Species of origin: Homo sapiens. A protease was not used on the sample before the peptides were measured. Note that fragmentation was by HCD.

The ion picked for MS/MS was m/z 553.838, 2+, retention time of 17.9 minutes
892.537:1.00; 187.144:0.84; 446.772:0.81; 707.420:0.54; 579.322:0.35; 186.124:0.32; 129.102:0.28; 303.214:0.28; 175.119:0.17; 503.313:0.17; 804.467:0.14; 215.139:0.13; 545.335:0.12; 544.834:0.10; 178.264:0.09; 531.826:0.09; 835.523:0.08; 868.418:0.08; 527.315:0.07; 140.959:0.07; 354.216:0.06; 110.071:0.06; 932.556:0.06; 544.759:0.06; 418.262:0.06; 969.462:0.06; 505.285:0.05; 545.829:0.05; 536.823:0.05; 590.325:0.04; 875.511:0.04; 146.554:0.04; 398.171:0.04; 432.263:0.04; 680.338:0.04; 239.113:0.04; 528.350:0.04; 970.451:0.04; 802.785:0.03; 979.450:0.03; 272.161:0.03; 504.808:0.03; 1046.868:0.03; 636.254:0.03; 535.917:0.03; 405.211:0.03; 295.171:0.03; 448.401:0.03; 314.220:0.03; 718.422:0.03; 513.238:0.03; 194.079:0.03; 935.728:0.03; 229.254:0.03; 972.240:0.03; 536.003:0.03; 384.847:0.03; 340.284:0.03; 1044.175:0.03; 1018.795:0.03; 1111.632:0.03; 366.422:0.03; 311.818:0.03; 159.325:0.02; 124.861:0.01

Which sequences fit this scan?
TIGKKFEKR, probability 99%

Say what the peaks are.
892.537,y7
187.144,a2
446.772,y7^2
707.420,y5
579.322,y4
186.124,int. GK
303.214,y2
175.119,y1
503.313,y8^2
804.467,b7
215.139,b2
545.335,precursor-H2O^2 M+1
544.834,precursor-H2O^2
835.523,y6
354.216,y5^2
932.556,b8
418.262,y6^2
875.511,y7-NH3
528.350,b5
272.161,b3
405.211,int. KFE
314.220,int. GKK

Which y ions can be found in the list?
y1, y2, y4, y5, y6, y7 and y8.

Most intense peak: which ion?
m/z 892.537 = y7; the last 7 residues (GKKFEKR), charge 1+.

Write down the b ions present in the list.
b2, b3, b5, b7 and b8.